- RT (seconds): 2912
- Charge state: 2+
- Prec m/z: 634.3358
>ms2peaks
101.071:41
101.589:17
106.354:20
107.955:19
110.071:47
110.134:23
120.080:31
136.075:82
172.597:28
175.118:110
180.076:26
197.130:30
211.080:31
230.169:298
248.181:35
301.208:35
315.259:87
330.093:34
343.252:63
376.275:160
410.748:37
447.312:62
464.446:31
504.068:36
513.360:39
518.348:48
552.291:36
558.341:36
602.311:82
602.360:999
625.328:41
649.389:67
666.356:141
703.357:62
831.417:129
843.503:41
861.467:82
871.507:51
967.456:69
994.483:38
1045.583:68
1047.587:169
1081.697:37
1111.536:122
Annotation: y1 at 175.118 | y5 at 666.356 | y7 at 967.456 | b1 at 301.208 | b3 at 602.311 | b4 at 703.357 | b5 at 831.417 | b6 at 994.483 | precursor-H2O^2+ at 625.328 | immonium Q at 101.071 | immonium Y at 136.075 | cleaved tag at 230.169
Top candidate: [TMT6plex]-AWDTQYVR (very strong, 99%)
Modifications: a TMT 6/10/11-plex tag on the N-terminus; Formula: C55[13C]4H87N14[15N]O16; Mass error: +0.8 ppm; Explained intensity: 30%; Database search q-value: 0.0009; Protein match: Transporter (SLC6A18, A0ABI7VSZ6); Taxon: Felis catus; Observed mass: 1266.657 Da; Residues whose order the peaks leave open: W2-D3

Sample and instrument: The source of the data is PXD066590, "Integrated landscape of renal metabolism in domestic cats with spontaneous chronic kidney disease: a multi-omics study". Material from Felis catus was analysed. Recorded for this sample: material: kidney medulla. Cleavage enzyme: trypsin. Spectrometer: Orbitrap Fusion Lumos.